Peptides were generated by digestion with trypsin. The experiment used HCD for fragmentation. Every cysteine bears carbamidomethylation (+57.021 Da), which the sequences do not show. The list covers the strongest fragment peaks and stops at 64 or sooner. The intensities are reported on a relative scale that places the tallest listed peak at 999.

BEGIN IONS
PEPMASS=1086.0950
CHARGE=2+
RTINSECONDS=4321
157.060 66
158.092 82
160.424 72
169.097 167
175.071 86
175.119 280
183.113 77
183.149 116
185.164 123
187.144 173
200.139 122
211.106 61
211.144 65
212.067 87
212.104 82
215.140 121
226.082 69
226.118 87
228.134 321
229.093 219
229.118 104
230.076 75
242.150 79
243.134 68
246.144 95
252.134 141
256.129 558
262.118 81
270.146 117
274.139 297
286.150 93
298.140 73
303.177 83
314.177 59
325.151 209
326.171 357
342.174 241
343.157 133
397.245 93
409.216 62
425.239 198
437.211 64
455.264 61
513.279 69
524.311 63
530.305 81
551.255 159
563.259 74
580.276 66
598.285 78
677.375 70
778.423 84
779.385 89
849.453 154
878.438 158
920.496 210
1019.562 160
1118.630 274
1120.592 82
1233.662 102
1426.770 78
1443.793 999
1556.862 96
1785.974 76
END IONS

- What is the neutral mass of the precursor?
  M = (m/z − 1.00728) × 2 = 2170.175 Da.

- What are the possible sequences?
  SSVINNLPLDVVAATFNLQR
Est. probability: 99%

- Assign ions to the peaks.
  m/z 157.06: b2-H2O+
m/z 158.09: y1-NH3+
m/z 175.07: b2+
m/z 175.12: y1+
m/z 183.15: int(LP-CO)
m/z 200.14: int(IN-CO)
m/z 211.14: int(LP)
m/z 228.13: int(IN)
m/z 229.09: int(NN)
m/z 229.12: int(LD)
m/z 242.15: int(LQ)
m/z 246.14: a3+
m/z 256.13: b3-H2O+
m/z 262.12: int(FN)
m/z 274.14: b3+
m/z 286.15: y2-NH3+
m/z 303.18: y2+
m/z 326.17: int(PLD)
m/z 425.24: int(PLDV)
m/z 455.26: int(INNL)
m/z 513.28: y4-NH3+
m/z 524.31: int(PLDVV)
m/z 530.31: y4+
m/z 598.29: b6-NH3+
m/z 677.38: y5+
m/z 778.42: y6+
m/z 849.45: y7+
m/z 920.50: y8+
m/z 1019.56: y9+
m/z 1118.63: y10+
m/z 1233.66: y11+
m/z 1426.77: y13-NH3+
m/z 1443.79: y13+
m/z 1556.86: y14+

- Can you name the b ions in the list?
  b2 and b3.

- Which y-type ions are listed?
  y1, y2, y4, y5, y6, y7, y8, y9, y10, y11, y13 and y14.

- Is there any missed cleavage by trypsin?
  No site was missed.